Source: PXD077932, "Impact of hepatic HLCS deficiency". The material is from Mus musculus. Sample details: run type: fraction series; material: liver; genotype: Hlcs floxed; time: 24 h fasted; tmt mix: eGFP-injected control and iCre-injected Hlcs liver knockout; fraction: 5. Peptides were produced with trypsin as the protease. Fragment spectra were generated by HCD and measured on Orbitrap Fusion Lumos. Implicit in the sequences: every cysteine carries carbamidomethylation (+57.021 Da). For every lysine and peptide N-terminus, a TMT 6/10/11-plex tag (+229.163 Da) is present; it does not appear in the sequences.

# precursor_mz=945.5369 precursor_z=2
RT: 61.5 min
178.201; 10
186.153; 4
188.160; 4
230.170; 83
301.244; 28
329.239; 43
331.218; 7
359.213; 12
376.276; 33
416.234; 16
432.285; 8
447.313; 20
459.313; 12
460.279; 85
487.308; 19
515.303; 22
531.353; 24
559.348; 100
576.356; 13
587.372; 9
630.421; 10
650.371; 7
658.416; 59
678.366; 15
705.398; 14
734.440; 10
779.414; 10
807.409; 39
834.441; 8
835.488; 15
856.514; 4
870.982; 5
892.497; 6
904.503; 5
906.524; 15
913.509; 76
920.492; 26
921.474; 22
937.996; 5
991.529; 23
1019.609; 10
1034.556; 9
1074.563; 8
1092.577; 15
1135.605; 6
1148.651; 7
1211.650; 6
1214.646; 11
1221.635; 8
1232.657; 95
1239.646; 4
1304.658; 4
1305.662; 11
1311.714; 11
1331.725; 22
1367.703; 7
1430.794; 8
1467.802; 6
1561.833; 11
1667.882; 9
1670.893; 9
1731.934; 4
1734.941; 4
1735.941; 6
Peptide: VMVVPTLSEEEAK, probability 99%
Modified residues: only the fixed ones
Calculated mass: 1889.0585 Da
Mass error: +0.4 ppm
Explained intensity: 59%
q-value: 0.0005
Protein match: Peroxiredoxin-6 (Prdx6, O08709)
Protein positions: 187-199
Organism: Mus musculus
Observed mass: 1889.059 Da
Order not shown by the fragments: none
Annotated peaks:
  230.17 tag ion
  301.24 a1
  329.24 b1
  376.28 y1
  432.29 a2
  447.31 y2
  460.28 b2
  531.35 a3
  559.35 b3
  576.36 y3
  630.42 a4
  658.42 b4
  705.40 y4
  834.44 y5
  856.51 b6
  921.47 y6
  1034.56 y7
  1135.61 y8
  1214.65 y9-H2O
  1232.66 y9
  1331.73 y10
  1430.79 y11
  1561.83 y12